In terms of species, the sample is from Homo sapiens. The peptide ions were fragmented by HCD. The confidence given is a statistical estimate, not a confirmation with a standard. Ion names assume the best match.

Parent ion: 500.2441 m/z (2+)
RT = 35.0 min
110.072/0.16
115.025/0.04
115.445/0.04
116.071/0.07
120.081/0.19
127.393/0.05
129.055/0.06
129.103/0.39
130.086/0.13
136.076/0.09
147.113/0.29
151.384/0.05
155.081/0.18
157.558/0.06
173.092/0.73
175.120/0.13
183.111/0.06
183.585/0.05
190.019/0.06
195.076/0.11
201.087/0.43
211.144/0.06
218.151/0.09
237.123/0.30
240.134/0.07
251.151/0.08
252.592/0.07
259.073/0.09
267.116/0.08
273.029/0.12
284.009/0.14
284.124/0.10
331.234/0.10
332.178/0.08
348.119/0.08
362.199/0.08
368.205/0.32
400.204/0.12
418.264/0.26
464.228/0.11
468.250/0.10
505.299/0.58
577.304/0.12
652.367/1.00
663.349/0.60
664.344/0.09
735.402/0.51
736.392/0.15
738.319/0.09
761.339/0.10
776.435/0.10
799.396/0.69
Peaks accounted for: 120.081 F immonium; 129.103 y1-H2O+; 130.086 y1-NH3+; 147.113 y1+; 173.092 a2+; 201.087 b2+; 218.151 y2+; 284.124 b3-CH4SO+; 331.234 y3+; 348.119 b3+; 368.205 y7-CH4SO++; 400.204 y7++; 418.264 y4+; 505.299 y5+; 652.367 y6+; 735.402 y7-CH4SO+; 799.396 y7+
Candidate: AEM(+15.99)FSSLAK
Est. probability: 0.99
Modifications: oxidation on M3
Calculated monoisotopic mass: 998.4743 Da
Error: -0.6 ppm
Explained intensity: 61%
Backbone bonds with an ion: 7 of 8
Organism: Homo sapiens
Observed mass: 998.474 Da
Order not shown by the fragments: A1-E2